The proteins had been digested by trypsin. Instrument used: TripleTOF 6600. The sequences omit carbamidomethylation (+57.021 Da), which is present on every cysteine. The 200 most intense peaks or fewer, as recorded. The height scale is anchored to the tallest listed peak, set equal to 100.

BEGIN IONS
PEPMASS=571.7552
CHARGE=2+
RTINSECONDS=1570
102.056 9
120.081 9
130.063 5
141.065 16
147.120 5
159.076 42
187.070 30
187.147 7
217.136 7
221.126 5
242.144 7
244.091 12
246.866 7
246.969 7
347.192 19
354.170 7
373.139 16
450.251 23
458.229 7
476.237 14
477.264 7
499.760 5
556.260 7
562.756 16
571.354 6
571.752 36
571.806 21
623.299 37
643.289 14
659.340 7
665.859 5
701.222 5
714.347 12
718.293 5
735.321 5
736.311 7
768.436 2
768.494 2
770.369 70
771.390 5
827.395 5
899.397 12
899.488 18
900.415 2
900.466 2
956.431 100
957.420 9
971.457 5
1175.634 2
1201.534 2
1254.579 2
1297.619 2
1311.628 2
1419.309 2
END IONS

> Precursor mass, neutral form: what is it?
Applying (m/z − 1.00728) × 2 yields 1141.496 Da.

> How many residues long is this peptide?
It contains 10 residues.

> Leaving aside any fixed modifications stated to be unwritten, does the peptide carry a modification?
Modifications to report: none.

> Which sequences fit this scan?
GEGEFFEAEK
Certainty: 99%

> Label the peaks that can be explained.
347.192 -> y3; 476.237 -> y4; 623.299 -> y5; 770.369 -> y6; 899.397 -> y7; 956.431 -> y8; 187.070 -> b2; 244.091 -> b3; 373.139 -> b4; 458.229 -> y4-H2O; 159.076 -> a2; 562.756 -> p-H2O 2+; 571.752 -> p 2+; 102.056 -> immonium E; 120.081 -> immonium F

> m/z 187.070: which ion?
The m/z 187.070 peak is b2, meaning the first 2 residues (GE), charge 1+.

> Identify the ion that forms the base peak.
The ion observed at m/z 956.431 is y8. It represents the last 8 residues (GEFFEAEK), charge 1+.

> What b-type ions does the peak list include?
b2, b3 and b4.

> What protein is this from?
60S ribosomal protein L6 (CEY00_Acc21009, A0A2R6Q5N9), residues 172 to 181.